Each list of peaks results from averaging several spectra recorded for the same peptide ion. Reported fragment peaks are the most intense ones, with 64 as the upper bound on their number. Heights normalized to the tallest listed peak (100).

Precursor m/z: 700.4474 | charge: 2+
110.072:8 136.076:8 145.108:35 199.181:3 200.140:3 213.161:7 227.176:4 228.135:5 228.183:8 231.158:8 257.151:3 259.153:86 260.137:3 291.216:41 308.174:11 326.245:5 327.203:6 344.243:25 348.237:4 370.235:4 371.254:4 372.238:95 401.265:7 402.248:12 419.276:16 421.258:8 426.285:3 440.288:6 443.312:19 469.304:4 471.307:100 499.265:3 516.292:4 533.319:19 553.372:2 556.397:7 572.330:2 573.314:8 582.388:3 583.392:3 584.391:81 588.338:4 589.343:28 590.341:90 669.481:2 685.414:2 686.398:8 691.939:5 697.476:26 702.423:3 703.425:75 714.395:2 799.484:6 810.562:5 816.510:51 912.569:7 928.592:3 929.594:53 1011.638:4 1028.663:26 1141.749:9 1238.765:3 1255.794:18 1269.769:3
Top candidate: (+144.10)-NIVLIIGNQK(+144.10)
Conf.: secure, 99%
Calculated monoisotopic mass: 1398.8802 Da
Matched intensity: 85%
Order not fixed by the main ion series: none
Interpreted peaks:
tag ion	145.108
int. LI-28	199.181
int. IV	213.161
int. LI	227.176
a1	231.158
b1	259.153
y1	291.216
int. IVL	326.245
a2	344.243
b2	372.238
y2-18	401.265
y2-17	402.248
y2	419.276
a3	443.312
b3	471.307
y3-17	516.292
y3	533.319
a4	556.397
y4-18	572.330
y4-17	573.314
b4	584.391
y4	590.341
a5	669.481
y5-17	686.398
precursor-17^2+	691.939
b5	697.476
y5	703.425
y6-17	799.484
b6	810.562
y6	816.510
y7-17	912.569
y7	929.594
y8-17	1011.638
y8	1028.663
y9	1141.749

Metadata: The sample is from Plasmodium falciparum. Spectra were acquired by HCD fragmentation.